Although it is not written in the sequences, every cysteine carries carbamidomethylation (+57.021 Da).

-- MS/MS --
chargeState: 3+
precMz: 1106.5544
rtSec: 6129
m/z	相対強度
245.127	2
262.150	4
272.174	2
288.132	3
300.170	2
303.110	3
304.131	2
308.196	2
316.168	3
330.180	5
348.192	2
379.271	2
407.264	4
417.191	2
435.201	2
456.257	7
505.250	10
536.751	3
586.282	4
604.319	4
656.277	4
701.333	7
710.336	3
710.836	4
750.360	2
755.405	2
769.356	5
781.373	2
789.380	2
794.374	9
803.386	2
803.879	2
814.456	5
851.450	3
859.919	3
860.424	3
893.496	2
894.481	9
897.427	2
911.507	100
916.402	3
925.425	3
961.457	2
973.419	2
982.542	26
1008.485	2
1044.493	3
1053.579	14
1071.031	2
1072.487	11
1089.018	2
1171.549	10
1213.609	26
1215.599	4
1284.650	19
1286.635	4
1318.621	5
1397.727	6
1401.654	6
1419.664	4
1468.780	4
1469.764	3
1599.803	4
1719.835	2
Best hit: FGENHAIM[+15.9949]GVVFTWIMALACAAPPLVGWSR [99%]
PTMs: oxidation on M8 | Explained intensity: 91% | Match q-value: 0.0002 | Protein's organism: Mus musculus | Observed mass: 3316.641 Da
Fragment annotation: 245.127 (y2-NH3), 262.150 (y2), 272.174 (internal WI-CO), 288.132 (internal TW), 300.170 (internal WI), 303.110 (internal ACA), 304.131 (internal M[+15.9949]GV), 308.196 (internal PPL), 316.168 (internal IMA), 330.180 (internal VFT-H2O), 348.192 (internal VFT), 407.264 (internal PPLV), 417.191 (internal FTW-H2O), 435.201 (internal FTW), 456.257 (y8(2+)), 505.250 (y4), 536.751 (b10(2+)), 586.282 (b11(2+)), 604.319 (y5), 656.277 (b6), 701.333 (b13-H2O(2+)), 710.336 (b13(2+)), 710.836 (b13(2+)+i), 769.356 (b7), 794.374 (b14-H2O(2+)), 803.386 (b14(2+)), 814.456 (y7), 859.919 (b15(2+)), 860.424 (b15(2+)+i), 893.496 (y8-H2O), 894.481 (y8-NH3), 911.507 (y8), 916.402 (b8), 973.419 (b9), 982.542 (y9), 1008.485 (b18-H2O(2+)), 1044.493 (b19-NH3(2+)), 1053.579 (y10), 1072.487 (b10), 1171.549 (b11), 1213.609 (y11), 1284.650 (y12), 1318.621 (b12), 1397.727 (y13), 1401.654 (b13-H2O), 1419.664 (b13), 1468.780 (y14), 1599.803 (y15)

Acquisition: The study covers Bos taurus and Mus musculus. Recorded for this sample: material: retina serial section; section number: 2. Enzyme: trypsin. Mass spectrometer: Q Exactive HF. Fragmentation method: HCD.